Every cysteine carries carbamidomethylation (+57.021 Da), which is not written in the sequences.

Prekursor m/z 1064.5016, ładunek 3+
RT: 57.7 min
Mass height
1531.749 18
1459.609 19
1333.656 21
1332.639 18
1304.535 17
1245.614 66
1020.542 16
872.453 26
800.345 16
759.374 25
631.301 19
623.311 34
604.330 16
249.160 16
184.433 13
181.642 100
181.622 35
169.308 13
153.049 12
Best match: YLEEQDLM[+15.9949]HELLNSQSPEFLQQDNVR (60%)
Fragment assignments: 759.374 y6, 872.453 y7, 1245.614 y10, 623.311 y10++, 1332.639 y11, 1304.535 b10, 249.160 a2

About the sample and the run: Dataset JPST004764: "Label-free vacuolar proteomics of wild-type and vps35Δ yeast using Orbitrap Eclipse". Organism: Saccharomyces cerevisiae. Digestion enzyme: trypsin. The mass spectrometer used was Orbitrap Eclipse, with HCD as the fragmentation method.